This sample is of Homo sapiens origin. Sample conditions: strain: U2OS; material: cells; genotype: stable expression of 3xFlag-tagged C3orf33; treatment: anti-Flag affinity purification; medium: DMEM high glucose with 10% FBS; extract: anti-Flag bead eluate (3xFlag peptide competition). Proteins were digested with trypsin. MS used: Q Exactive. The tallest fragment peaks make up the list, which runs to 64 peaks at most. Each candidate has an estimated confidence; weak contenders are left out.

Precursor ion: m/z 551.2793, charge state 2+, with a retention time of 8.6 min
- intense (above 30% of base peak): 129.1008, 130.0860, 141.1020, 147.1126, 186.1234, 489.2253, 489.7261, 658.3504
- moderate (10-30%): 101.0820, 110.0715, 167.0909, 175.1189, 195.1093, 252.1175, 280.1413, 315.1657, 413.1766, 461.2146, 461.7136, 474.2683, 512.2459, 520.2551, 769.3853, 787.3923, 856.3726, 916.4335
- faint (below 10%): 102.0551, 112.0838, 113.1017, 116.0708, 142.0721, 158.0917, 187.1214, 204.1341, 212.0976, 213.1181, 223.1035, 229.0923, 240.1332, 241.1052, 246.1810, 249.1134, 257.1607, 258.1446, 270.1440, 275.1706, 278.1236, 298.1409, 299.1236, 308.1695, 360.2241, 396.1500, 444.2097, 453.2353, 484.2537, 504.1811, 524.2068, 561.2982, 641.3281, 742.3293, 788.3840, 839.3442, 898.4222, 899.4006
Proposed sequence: (+57.02)-KEEPSNNVK
Confidence in the match: more likely than not
Lower-ranked matches: K(+57.02)EEPSNNVK [less likely]
Taxon: Homo sapiens
Precursor neutral mass: 1100.544 Da
What each peak is for the leading candidate: y1 +K = 147.1126, y2 +V = 246.1810, y3 +N = 360.2241, y4 +N = 474.2683, y5 +S = 561.2982, y6 +P = 658.3504, y7 +E = 787.3923, y8 +E = 916.4335, b1 +(+57.02)-K = 186.1234, b2 +E = 315.1657, b3 +E = 444.2097, b6 +PSN = 742.3293, b7 +N = 856.3726, y1-H2O = 129.1008, y1-NH3 = 130.0860, y6-NH3 = 641.3281, y7-H2O = 769.3853, y8-H2O = 898.4222, y8-NH3 = 899.4006, b2-NH3 = 298.1409, b7-NH3 = 839.3442, PSNN internal = 413.1766, PSNNV internal = 512.2459, imm(E) = 102.0551